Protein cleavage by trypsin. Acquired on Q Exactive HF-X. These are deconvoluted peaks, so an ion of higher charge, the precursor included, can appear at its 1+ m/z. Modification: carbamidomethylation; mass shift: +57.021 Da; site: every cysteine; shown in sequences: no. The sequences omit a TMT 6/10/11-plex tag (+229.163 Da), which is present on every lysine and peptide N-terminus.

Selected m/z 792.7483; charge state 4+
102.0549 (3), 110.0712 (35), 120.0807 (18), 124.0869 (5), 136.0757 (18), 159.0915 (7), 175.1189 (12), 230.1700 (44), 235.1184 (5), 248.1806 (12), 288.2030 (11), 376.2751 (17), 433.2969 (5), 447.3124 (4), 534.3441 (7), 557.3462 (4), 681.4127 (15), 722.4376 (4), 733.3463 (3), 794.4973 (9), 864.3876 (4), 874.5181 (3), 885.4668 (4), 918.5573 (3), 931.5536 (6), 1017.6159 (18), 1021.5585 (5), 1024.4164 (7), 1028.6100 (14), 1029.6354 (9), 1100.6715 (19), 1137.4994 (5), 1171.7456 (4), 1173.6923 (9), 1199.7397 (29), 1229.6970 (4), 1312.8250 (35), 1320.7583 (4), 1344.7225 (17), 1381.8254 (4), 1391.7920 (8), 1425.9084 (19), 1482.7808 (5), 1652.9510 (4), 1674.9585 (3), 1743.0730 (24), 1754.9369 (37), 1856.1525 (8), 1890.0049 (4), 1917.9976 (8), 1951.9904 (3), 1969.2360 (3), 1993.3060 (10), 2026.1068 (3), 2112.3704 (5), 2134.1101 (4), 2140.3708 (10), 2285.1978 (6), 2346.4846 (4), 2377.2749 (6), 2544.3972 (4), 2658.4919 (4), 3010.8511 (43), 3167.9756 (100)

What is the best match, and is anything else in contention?
EALKEAVILPIKFPHLFTGK
ID confidence: 99%
Alternative assignments: none in contention

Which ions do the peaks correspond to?
376.28 y1 | 433.30 y2 | 534.34 y3 | 681.41 y4 | 794.50 y5 | 931.55 y6 | 1028.61 y7 | 1743.07 y11 | 1856.15 y12 | 1969.24 y13 | 1029.64 b5 | 1100.67 b6 | 1199.74 b7 | 1312.83 b8 | 1425.91 b9 | 1993.31 b12 | 2140.37 b13 | 1171.75 a7 | 2112.37 a13 | 3167.98 precursor | 102.05 E immonium | 110.07 H immonium | 120.08 F immonium | 230.17 cleaved tag

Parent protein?
Vacuolar protein sorting-associated protein 4A (VPS4A, Q9UN37), residues 137 to 156; the same sequence is also encoded elsewhere (other genes: 1).

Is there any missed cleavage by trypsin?
The sequence shows 2: after K4 and K12.